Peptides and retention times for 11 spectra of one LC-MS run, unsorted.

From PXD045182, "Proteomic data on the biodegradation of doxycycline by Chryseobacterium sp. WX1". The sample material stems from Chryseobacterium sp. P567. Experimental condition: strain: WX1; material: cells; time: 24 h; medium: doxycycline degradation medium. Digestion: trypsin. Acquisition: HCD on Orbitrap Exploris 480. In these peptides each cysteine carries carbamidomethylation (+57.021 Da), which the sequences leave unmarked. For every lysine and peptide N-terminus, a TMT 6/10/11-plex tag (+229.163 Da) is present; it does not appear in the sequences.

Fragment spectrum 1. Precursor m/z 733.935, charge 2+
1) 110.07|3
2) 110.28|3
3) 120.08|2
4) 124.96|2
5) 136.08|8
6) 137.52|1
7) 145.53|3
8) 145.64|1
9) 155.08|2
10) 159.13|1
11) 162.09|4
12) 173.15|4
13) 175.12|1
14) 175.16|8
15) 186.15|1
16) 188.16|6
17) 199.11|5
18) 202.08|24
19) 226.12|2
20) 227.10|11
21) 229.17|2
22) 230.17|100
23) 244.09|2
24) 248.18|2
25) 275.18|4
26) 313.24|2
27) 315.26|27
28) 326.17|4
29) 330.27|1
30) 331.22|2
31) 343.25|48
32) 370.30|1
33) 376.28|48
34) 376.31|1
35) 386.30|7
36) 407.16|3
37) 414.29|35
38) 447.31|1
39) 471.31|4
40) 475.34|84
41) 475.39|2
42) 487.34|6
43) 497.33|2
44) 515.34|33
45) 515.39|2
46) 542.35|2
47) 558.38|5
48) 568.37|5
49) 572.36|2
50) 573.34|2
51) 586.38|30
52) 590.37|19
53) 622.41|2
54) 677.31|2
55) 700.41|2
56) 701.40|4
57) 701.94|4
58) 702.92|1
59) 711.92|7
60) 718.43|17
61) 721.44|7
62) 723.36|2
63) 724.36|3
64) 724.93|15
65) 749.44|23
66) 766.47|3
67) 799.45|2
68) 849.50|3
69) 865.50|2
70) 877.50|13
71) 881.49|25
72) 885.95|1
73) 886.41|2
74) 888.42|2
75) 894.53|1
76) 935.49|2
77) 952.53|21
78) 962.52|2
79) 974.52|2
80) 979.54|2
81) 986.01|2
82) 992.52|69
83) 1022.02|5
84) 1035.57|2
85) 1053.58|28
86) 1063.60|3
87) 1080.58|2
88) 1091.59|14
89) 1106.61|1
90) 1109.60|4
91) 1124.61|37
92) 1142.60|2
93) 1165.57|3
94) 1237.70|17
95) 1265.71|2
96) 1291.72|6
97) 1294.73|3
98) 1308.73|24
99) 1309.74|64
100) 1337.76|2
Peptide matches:
* LATAYQDVK: very high
Interpreted peaks: 136.08 -> imm(Y), 230.17 -> cleaved tag, 244.09 -> QD internal, 315.26 -> a1, 343.25 -> b1, 376.28 -> y1, 386.30 -> a2, 407.16 -> YQD internal, 414.29 -> b2, 475.34 -> y2, 487.34 -> a3, 497.33 -> b3-H2O, 515.34 -> b3, 558.38 -> a4, 568.37 -> b4-H2O, 572.36 -> y3-H2O, 573.34 -> y3-NH3, 586.38 -> b4, 590.37 -> y3, 700.41 -> y4-H2O, 701.40 -> y4-NH3, 718.43 -> y4, 721.44 -> a5, 724.93 -> p-H2O 2+, 749.44 -> b5, 849.50 -> a6, 877.50 -> b6, 881.49 -> y5, 952.53 -> y6, 974.52 -> b7-H2O, 992.52 -> b7, 1035.57 -> y7-H2O, 1053.58 -> y7, 1063.60 -> a8, 1091.59 -> b8, 1106.61 -> y8-H2O, 1124.61 -> y8
RT: 28.8 min

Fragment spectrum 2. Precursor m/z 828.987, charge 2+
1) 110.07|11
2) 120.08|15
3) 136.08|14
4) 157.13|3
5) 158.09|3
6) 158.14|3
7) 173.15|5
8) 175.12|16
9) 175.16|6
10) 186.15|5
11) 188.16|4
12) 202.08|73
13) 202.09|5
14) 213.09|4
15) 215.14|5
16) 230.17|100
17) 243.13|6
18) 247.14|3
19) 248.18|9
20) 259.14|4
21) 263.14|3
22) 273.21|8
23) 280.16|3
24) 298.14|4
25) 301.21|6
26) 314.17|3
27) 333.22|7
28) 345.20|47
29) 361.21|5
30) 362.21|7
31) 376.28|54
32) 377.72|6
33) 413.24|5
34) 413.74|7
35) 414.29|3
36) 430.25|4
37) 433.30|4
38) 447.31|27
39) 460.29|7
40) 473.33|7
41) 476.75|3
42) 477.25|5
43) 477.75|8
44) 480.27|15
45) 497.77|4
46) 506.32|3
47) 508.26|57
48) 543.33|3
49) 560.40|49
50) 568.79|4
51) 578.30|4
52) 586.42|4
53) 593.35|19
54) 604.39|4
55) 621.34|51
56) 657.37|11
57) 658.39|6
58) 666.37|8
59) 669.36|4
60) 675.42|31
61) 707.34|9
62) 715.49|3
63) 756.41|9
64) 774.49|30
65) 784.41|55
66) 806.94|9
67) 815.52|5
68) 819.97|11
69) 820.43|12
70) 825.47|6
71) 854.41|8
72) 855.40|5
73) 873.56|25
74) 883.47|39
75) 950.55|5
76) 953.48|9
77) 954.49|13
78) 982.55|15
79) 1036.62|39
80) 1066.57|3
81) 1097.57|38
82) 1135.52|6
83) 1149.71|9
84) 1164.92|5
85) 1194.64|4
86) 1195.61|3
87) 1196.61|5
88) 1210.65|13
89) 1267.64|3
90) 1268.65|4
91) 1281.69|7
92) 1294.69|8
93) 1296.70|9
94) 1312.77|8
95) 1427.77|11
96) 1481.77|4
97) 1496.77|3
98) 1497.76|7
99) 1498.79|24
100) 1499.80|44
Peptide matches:
* DYIYVVDLAK: very high
Interpreted peaks: 136.08 -> imm(Y), 230.17 -> cleaved tag, 263.14 -> YV internal, 314.17 -> VVD internal, 345.20 -> b1, 376.28 -> y1, 447.31 -> y2, 480.27 -> a2, 508.26 -> b2, 560.40 -> y3, 593.35 -> a3, 621.34 -> b3, 675.42 -> y4, 756.41 -> a4, 774.49 -> y5, 784.41 -> b4, 873.56 -> y6, 883.47 -> b5, 982.55 -> b6, 1036.62 -> y7, 1097.57 -> b7, 1149.71 -> y8, 1210.65 -> b8, 1281.69 -> b9, 1312.77 -> y9
RT: 41.2 min

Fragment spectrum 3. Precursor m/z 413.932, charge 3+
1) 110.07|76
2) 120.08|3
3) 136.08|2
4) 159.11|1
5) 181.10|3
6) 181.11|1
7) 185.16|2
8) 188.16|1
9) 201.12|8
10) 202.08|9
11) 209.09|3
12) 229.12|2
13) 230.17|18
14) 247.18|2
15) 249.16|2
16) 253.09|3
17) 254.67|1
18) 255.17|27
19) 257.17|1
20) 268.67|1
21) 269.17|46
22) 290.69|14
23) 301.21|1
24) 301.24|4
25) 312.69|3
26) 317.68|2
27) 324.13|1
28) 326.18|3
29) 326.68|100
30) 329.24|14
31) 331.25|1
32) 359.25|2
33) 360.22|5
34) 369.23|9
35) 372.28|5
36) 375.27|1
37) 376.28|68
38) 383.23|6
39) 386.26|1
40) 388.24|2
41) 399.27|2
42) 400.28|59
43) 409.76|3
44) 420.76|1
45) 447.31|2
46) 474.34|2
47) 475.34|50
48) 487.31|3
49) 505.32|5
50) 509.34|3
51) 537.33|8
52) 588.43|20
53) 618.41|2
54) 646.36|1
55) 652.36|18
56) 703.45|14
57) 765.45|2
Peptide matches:
* VAHDLVK: very high
Interpreted peaks: 110.07 -> imm(H), 201.12 -> DL-CO internal, 229.12 -> DL internal, 230.17 -> cleaved tag, 253.09 -> HD internal, 269.17 -> b3 2+, 301.24 -> a1, 317.68 -> b4-H2O 2+, 324.13 -> AHD internal, 326.68 -> b4 2+, 329.24 -> b1, 359.25 -> y1-NH3, 372.28 -> a2, 376.28 -> y1, 383.23 -> b5 2+, 400.28 -> b2, 420.76 -> y5 2+, 475.34 -> y2, 509.34 -> a3, 537.33 -> b3, 588.43 -> y3, 652.36 -> b4, 703.45 -> y4, 765.45 -> b5
RT: 20.8 min

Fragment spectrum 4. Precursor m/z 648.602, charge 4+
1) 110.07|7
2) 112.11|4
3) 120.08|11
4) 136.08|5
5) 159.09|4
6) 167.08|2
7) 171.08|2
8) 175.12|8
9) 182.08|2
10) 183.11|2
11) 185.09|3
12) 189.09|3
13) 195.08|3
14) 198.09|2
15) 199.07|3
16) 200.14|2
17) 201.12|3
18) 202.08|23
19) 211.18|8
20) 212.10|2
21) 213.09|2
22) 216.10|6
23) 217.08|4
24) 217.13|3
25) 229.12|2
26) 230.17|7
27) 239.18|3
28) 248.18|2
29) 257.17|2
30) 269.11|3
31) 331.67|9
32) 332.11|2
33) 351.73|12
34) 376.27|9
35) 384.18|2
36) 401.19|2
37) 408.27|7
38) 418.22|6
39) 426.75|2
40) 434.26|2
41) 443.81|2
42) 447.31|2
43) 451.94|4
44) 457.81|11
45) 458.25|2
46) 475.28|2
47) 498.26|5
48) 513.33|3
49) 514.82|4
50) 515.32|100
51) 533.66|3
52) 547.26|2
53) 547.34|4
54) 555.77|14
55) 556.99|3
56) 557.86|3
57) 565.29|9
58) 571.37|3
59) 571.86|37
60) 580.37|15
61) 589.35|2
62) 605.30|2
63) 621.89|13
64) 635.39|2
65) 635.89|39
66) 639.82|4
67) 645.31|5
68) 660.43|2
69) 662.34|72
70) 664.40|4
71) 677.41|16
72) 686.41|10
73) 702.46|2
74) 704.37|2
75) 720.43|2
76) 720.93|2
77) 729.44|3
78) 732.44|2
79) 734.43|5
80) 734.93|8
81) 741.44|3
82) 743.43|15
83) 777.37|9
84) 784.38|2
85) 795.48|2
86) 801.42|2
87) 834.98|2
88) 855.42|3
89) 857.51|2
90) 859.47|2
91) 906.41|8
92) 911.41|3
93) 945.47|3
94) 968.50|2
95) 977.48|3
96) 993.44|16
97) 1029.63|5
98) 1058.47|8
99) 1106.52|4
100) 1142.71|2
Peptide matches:
* KDLVDLQTNLSEDPFGWR: very high
Interpreted peaks: 120.08 -> imm(F), 159.09 -> imm(W), 175.12 -> y1, 183.11 -> LS-H2O internal, 185.09 -> DP-CO internal, 189.09 -> SE-CO internal, 198.09 -> TN-H2O internal, 199.07 -> SE-H2O internal, 201.12 -> LS internal, 213.09 -> DP internal, 216.10 -> TN internal, 217.08 -> SE internal, 229.12 -> DL internal, 230.17 -> cleaved tag, 331.67 -> y5 2+, 332.11 -> SED internal, 351.73 -> b2 2+, 401.19 -> y3-NH3, 408.27 -> b3 2+, 418.22 -> y3, 457.81 -> b4 2+, 515.32 -> b5 2+, 565.29 -> y4, 571.86 -> b6 2+, 635.89 -> b7 2+, 645.31 -> y5-NH3, 662.34 -> y5, 677.41 -> b8-H2O 2+, 686.41 -> b8 2+, 702.46 -> b2, 734.43 -> b9-H2O 2+, 734.93 -> b9-NH3 2+, 743.43 -> b9 2+, 777.37 -> y6, 834.98 -> b11-NH3 2+, 906.41 -> y7, 945.47 -> y16 2+, 993.44 -> y8, 1029.63 -> b5, 1106.52 -> y9, 1142.71 -> b6
RT: 41.1 min

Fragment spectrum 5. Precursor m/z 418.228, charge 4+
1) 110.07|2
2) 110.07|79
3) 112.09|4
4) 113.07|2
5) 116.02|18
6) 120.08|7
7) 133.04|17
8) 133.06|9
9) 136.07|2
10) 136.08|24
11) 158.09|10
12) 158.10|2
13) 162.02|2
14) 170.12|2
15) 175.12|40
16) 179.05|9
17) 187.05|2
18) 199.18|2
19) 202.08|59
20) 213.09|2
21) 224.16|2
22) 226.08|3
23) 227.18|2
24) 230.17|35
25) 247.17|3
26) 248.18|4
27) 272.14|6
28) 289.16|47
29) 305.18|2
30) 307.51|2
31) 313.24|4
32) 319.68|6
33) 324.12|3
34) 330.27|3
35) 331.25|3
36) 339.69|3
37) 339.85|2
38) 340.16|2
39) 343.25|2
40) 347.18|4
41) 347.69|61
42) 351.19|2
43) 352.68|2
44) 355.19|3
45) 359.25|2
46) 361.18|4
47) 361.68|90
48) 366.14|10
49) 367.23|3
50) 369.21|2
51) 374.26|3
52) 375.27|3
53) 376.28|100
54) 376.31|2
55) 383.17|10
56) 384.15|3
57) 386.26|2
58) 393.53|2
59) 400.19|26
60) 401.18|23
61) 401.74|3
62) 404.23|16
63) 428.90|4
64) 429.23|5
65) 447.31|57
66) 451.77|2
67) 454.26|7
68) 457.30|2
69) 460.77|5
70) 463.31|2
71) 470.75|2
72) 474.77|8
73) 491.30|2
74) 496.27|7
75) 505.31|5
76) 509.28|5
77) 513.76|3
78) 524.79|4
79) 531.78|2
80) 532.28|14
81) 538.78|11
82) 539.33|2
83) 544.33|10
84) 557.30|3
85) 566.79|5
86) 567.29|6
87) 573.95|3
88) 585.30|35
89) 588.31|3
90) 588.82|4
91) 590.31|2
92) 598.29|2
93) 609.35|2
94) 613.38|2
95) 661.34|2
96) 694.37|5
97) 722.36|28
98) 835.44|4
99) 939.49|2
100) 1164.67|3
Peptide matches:
* HSMHIIDCAK: very high
Interpreted peaks: 110.07 -> imm(H), 133.04 -> imm(C(cam)), 199.18 -> II-CO internal, 224.16 -> y2 2+, 227.18 -> II internal, 230.17 -> cleaved tag, 352.68 -> b4-H2O 2+, 355.19 -> b7 3+, 359.25 -> y1-NH3, 361.68 -> b4 2+, 367.23 -> b1, 376.28 -> y1, 447.31 -> y2, 454.26 -> b2, 474.77 -> b6 2+, 532.28 -> b7 2+, 557.30 -> a3, 567.29 -> b3-H2O, 585.30 -> b3, 590.31 -> y3-NH3, 694.37 -> a4, 722.36 -> b4, 835.44 -> b5
RT: 18.9 min

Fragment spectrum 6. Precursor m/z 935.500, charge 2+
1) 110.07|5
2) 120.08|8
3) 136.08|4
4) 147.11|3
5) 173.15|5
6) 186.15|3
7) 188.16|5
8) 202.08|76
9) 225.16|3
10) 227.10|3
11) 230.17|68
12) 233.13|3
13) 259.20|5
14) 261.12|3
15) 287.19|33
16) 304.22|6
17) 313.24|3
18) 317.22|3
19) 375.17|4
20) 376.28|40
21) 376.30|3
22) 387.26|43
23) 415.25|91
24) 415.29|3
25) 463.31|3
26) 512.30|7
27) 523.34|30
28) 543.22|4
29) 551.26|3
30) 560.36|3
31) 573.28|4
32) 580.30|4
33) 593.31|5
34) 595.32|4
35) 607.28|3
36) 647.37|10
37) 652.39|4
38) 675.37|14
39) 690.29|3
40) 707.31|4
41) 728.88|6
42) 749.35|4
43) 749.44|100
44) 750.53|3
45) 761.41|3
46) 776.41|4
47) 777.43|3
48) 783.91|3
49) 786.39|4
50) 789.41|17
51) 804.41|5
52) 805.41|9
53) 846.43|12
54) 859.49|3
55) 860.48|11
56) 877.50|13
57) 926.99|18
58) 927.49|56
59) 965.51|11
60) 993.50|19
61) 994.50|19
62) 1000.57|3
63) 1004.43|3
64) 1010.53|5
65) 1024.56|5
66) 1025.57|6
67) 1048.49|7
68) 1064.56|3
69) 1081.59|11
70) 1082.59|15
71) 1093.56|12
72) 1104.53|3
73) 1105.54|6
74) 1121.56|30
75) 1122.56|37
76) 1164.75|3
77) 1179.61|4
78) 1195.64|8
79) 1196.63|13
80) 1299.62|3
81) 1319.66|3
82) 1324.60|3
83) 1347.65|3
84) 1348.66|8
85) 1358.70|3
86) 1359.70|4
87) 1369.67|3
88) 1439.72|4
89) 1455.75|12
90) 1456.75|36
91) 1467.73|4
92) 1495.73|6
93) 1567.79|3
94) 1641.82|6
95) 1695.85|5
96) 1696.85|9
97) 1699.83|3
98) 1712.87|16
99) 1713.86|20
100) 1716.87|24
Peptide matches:
* GQPYNGFQPEFK: very high
Interpreted peaks: 120.08 -> imm(F), 136.08 -> imm(Y), 227.10 -> PE internal, 230.17 -> cleaved tag, 233.13 -> PY-CO internal, 259.20 -> a1, 261.12 -> PY internal, 287.19 -> b1, 375.17 -> PYN internal, 376.28 -> y1, 387.26 -> a2, 415.25 -> b2, 512.30 -> b3, 523.34 -> y2, 647.37 -> a4, 652.39 -> y3, 675.37 -> b4, 707.31 -> PYNGFQ internal, 749.44 -> y4, 761.41 -> a5, 789.41 -> b5, 846.43 -> b6, 859.49 -> y5-H2O, 860.48 -> y5-NH3, 877.50 -> y5, 926.99 -> p-NH3 2+, 965.51 -> a7, 993.50 -> b7, 994.50 -> b7 isotope, 1024.56 -> y6, 1025.57 -> y6 isotope, 1064.56 -> y7-NH3, 1081.59 -> y7, 1082.59 -> y7 isotope, 1093.56 -> a8, 1104.53 -> b8-NH3, 1121.56 -> b8, 1122.56 -> b8 isotope, 1195.64 -> y8, 1319.66 -> a10, 1347.65 -> b10, 1358.70 -> y9, 1359.70 -> y9 isotope, 1455.75 -> y10
RT: 32.6 min

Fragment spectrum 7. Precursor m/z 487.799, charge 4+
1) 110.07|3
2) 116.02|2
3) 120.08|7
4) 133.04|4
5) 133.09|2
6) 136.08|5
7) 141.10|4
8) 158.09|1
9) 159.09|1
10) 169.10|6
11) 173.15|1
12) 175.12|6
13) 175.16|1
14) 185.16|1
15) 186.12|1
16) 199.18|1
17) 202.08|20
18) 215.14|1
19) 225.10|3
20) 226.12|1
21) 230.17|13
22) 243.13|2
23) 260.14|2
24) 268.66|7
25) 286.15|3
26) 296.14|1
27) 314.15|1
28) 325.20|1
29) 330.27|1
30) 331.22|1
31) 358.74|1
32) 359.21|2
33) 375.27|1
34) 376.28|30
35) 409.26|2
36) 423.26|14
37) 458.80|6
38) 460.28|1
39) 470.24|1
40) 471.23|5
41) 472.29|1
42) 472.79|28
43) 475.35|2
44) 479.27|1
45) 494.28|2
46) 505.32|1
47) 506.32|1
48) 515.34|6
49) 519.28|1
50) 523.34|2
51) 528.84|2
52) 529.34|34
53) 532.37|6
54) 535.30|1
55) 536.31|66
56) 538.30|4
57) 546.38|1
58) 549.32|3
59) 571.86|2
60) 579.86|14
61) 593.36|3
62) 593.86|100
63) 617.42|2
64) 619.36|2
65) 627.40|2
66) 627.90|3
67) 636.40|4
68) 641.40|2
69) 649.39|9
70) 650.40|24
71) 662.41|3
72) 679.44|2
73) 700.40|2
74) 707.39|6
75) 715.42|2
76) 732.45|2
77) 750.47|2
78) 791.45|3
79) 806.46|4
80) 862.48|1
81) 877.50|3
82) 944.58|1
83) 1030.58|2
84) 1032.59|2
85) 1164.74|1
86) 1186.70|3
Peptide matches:
* EKEVLELICK: very high
Interpreted peaks: 133.04 -> imm(C(cam)), 215.14 -> LE-CO internal, 230.17 -> cleaved tag, 243.13 -> LE internal, 260.14 -> y2-NH3 2+, 268.66 -> y2 2+, 325.20 -> y3 2+, 331.22 -> a1, 358.74 -> b2 2+, 359.21 -> b1, 376.28 -> y1, 423.26 -> b3 2+, 472.79 -> b4 2+, 519.28 -> y2-NH3, 529.34 -> b5 2+, 536.31 -> y2, 593.86 -> b6 2+, 641.40 -> b7-H2O 2+, 649.39 -> y3, 650.40 -> b7 2+, 944.58 -> b4, 1186.70 -> b6
RT: 38.3 min

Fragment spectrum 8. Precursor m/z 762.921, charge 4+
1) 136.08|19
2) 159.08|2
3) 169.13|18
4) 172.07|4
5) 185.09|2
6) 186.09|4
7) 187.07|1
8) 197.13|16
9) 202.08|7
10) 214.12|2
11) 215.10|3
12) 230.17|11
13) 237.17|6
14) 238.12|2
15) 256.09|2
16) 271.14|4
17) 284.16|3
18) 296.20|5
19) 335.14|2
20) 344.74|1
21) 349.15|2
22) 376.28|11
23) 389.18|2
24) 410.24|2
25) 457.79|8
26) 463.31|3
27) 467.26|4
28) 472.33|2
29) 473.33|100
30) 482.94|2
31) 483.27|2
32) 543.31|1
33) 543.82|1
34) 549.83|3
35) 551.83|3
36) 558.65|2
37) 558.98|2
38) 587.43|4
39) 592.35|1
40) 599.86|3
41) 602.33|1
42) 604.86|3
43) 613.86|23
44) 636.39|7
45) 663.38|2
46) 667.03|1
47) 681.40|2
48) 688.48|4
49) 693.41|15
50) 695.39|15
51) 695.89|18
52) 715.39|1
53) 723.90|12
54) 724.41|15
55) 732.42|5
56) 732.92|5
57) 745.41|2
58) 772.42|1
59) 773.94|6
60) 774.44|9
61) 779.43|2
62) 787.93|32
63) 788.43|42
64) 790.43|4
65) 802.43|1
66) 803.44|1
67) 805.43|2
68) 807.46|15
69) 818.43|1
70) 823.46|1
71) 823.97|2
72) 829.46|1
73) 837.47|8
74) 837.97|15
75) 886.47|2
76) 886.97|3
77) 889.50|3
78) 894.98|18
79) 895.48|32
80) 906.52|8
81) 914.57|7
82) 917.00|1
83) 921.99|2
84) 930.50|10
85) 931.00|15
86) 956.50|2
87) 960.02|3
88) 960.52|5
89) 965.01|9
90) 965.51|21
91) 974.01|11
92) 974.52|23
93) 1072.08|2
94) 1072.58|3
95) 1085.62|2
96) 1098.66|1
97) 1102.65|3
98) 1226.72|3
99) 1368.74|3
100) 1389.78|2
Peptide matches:
* KTPEPSQYGQVDASPVVNGYPK: very high
Interpreted peaks: 136.08 -> imm(Y), 159.08 -> AS internal, 169.13 -> PV-CO internal, 172.07 -> NG internal, 185.09 -> PS internal, 186.09 -> GQ internal, 187.07 -> DA internal, 197.13 -> PV internal, 214.12 -> VN internal, 215.10 -> VD internal, 230.17 -> cleaved tag, 237.17 -> y2 2+, 271.14 -> VNG internal, 284.16 -> SPV internal, 296.20 -> PVV internal, 335.14 -> NGY internal, 344.74 -> b2 2+, 349.15 -> QYG internal, 376.28 -> y1, 410.24 -> PVVN internal, 457.79 -> b4 2+, 467.26 -> PVVNG internal, 473.33 -> y2, 543.31 -> y8-NH3 2+, 543.82 -> y8-NH3 2+ isotope, 549.83 -> b6 2+, 551.83 -> y8 2+, 587.43 -> b1, 604.86 -> b7-H2O 2+, 613.86 -> b7 2+, 636.39 -> y3, 688.48 -> b2, 693.41 -> y4, 695.39 -> b8 2+, 695.89 -> b8 2+ isotope, 715.39 -> b9-NH3 2+, 723.90 -> b9 2+, 724.41 -> b9 2+ isotope, 779.43 -> b10-NH3 2+, 787.93 -> b10 2+, 788.43 -> b10 2+ isotope, 790.43 -> y5-NH3, 807.46 -> y5, 837.47 -> b11 2+, 837.97 -> b11 2+ isotope, 886.47 -> b12-NH3 2+, 886.97 -> b12-NH3 2+ isotope, 889.50 -> y6-NH3, 894.98 -> b12 2+, 895.48 -> b12 2+ isotope, 906.52 -> y6, 914.57 -> b4, 921.99 -> b13-NH3 2+, 930.50 -> b13 2+, 931.00 -> b13 2+ isotope, 965.01 -> b14-H2O 2+, 965.51 -> b14-NH3 2+, 974.01 -> b14 2+, 974.52 -> b14 2+ isotope, 1072.08 -> b16 2+, 1072.58 -> b16 2+ isotope, 1085.62 -> y8-NH3, 1098.66 -> b6, 1102.65 -> y8, 1226.72 -> b7, 1389.78 -> b8
RT: 29.5 min

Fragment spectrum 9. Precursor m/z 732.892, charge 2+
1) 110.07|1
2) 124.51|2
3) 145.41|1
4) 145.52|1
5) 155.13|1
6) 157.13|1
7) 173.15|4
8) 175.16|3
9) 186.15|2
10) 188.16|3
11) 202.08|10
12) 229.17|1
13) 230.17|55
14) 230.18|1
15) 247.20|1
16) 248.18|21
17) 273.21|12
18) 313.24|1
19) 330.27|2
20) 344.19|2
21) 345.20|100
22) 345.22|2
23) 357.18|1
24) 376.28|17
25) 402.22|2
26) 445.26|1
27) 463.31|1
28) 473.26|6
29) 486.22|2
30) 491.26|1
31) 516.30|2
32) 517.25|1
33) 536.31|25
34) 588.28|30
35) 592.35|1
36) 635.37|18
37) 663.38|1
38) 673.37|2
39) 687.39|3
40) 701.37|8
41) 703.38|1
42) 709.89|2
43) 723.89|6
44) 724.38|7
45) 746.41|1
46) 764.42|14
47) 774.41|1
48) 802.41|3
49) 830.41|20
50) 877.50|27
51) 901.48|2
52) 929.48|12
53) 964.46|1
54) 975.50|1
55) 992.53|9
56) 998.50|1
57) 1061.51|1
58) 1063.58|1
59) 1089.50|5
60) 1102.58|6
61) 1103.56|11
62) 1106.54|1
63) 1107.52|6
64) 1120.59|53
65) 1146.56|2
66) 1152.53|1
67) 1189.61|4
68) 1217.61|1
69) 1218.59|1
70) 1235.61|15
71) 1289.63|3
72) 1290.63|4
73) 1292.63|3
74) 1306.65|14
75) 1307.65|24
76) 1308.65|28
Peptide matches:
* DQDIEVCK: very high
Interpreted peaks: 230.17 -> cleaved tag, 345.20 -> b1, 357.18 -> QDI internal, 376.28 -> y1, 445.26 -> a2, 473.26 -> b2, 486.22 -> QDIE internal, 536.31 -> y2, 588.28 -> b3, 635.37 -> y3, 673.37 -> a4, 701.37 -> b4, 723.89 -> p-H2O 2+, 724.38 -> p-NH3 2+, 746.41 -> y4-H2O, 764.42 -> y4, 802.41 -> a5, 830.41 -> b5, 877.50 -> y5, 901.48 -> a6, 929.48 -> b6, 975.50 -> y6-NH3, 992.53 -> y6, 1061.51 -> a7, 1089.50 -> b7, 1102.58 -> y7-H2O, 1103.56 -> y7-NH3, 1120.59 -> y7
RT: 22.6 min

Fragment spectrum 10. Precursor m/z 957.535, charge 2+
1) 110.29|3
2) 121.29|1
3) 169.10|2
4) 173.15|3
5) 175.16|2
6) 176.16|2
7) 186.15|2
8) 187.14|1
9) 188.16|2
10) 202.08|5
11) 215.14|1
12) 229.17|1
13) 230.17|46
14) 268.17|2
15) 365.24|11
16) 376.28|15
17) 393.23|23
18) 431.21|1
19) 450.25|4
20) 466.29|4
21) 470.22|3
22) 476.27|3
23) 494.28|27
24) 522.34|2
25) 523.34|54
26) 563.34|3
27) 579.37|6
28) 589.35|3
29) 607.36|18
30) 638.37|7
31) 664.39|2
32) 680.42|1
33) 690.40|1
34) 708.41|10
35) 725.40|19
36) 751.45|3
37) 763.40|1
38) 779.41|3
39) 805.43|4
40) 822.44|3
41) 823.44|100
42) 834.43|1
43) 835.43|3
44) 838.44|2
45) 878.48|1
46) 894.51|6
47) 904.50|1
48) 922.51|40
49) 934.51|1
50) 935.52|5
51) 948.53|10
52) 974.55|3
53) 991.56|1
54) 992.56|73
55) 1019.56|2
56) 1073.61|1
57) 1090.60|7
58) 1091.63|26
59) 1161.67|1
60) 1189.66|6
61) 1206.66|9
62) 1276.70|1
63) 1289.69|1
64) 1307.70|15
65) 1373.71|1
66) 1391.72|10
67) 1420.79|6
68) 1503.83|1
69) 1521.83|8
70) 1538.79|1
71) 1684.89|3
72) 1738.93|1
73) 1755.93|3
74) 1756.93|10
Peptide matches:
* YTITDVPAVSDFK: very high
Interpreted peaks: 169.10 -> PA internal, 187.14 -> TI-CO internal, 215.14 -> TI internal, 230.17 -> cleaved tag, 268.17 -> VPA internal, 365.24 -> a1, 376.28 -> y1, 393.23 -> b1, 431.21 -> TITD internal, 466.29 -> a2, 470.22 -> PAVSD internal, 476.27 -> b2-H2O, 494.28 -> b2, 523.34 -> y2, 579.37 -> a3, 589.35 -> b3-H2O, 607.36 -> b3, 638.37 -> y3, 680.42 -> a4, 690.40 -> b4-H2O, 708.41 -> b4, 725.40 -> y4, 805.43 -> b5-H2O, 823.44 -> b5, 878.48 -> y6-NH3, 894.51 -> a6, 904.50 -> b6-H2O, 922.51 -> b6, 948.53 -> p-H2O 2+, 974.55 -> y7-H2O, 991.56 -> a7, 992.56 -> y7, 1019.56 -> b7, 1073.61 -> y8-H2O, 1090.60 -> b8, 1091.63 -> y8, 1161.67 -> a9, 1189.66 -> b9, 1206.66 -> y9, 1276.70 -> b10, 1289.69 -> y10-H2O, 1307.70 -> y10, 1373.71 -> b11-H2O, 1391.72 -> b11, 1420.79 -> y11, 1503.83 -> y12-H2O, 1521.83 -> y12, 1538.79 -> b12
RT: 38.2 min

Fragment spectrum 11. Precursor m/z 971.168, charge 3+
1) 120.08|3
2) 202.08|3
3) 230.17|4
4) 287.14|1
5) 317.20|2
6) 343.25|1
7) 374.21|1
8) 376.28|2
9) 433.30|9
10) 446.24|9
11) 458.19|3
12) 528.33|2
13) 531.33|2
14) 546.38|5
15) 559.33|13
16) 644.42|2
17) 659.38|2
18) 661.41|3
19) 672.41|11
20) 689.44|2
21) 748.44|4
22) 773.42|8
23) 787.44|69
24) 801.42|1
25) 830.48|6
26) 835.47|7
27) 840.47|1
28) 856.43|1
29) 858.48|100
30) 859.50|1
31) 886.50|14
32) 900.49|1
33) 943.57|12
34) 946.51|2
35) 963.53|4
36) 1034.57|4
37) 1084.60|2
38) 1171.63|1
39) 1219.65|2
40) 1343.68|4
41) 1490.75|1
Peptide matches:
* IGQMNLPTSGDFTTGQAQSSDIGK: very high
Interpreted peaks: 120.08 -> imm(F), 230.17 -> cleaved tag, 287.14 -> TGQ internal, 343.25 -> b1, 376.28 -> y1, 433.30 -> y2, 458.19 -> PTSGD internal, 528.33 -> b3, 546.38 -> y3, 659.38 -> b4, 661.41 -> y4, 748.44 -> y5, 773.42 -> b5, 835.47 -> y6, 886.50 -> b6, 946.51 -> y7-NH3, 963.53 -> y7, 1034.57 -> y8, 1084.60 -> b8, 1171.63 -> b9, 1219.65 -> y10, 1343.68 -> b11, 1490.75 -> b12
RT: 35.7 min